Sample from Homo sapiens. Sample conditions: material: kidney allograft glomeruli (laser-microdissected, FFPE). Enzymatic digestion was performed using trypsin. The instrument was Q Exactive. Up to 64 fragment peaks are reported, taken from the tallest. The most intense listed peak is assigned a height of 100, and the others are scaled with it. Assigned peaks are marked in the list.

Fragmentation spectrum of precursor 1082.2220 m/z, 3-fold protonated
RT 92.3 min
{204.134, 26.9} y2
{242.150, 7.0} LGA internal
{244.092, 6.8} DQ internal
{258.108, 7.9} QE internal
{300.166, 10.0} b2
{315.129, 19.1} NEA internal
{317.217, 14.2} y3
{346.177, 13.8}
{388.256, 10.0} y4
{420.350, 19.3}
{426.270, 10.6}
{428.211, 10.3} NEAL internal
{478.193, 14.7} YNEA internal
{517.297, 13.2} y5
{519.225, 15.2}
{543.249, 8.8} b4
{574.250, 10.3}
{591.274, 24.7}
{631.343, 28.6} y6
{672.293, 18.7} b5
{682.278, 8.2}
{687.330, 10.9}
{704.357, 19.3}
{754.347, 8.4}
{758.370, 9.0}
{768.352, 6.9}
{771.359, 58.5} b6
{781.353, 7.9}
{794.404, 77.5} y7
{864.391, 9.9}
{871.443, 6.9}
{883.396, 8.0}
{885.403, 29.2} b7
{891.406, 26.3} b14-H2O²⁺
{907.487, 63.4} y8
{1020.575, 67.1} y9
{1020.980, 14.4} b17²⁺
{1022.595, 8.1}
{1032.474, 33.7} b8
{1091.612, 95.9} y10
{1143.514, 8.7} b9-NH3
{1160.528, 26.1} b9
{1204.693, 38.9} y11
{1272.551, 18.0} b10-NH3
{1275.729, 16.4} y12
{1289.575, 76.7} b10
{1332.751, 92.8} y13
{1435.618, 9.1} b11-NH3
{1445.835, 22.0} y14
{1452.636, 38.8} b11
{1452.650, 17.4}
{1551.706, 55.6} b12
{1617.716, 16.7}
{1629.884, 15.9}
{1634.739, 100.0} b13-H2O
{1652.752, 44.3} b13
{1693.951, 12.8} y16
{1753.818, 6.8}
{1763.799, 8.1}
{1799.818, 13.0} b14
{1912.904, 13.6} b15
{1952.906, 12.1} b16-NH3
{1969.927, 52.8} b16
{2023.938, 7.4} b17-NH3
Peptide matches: {"NK(+57.02)DQEVNFQEYVTFLGALALIYNEALKG": 0.55, "none of these": 0.45}